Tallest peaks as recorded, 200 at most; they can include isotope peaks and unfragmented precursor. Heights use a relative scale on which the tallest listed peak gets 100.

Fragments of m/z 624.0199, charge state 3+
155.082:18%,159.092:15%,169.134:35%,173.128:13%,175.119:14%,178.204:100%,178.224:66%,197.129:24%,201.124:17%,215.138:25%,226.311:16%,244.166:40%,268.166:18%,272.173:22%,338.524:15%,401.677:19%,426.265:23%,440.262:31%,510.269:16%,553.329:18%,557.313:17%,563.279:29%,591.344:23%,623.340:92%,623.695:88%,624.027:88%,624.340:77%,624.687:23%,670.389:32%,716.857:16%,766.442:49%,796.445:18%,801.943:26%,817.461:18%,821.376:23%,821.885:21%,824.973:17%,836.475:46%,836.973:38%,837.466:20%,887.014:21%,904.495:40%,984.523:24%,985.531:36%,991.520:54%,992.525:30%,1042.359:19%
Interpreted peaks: 557.313 y5+ | 670.389 y6+ | 817.461 y7+ | 904.495 y8+ | 991.520 y9+ | 801.943 y14++ | 155.082 b2+ | 268.166 b3+ | 766.442 b7+ | 440.262 b8++ | 992.525 y9+ isotope
Likeliest peptide: GPLLKQELSSFID(-18.01)KGQK
Estimated confidence: likely
Observed mass: 1869.038 Da

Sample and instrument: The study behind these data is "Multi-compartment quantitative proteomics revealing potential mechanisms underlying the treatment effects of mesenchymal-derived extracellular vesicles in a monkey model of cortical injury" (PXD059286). The origin of the sample is Macaca mulatta. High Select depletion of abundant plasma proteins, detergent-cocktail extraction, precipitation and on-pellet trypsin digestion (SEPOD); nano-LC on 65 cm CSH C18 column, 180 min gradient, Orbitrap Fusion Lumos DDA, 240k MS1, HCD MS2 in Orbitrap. Experimental condition: material: depleted plasma; health: cortical injury of primary motor cortex; time: 14 days after injury (before second infusion). Peptides were generated by digestion with trypsin. Instrument: Orbitrap Fusion Lumos (fragmentation by HCD).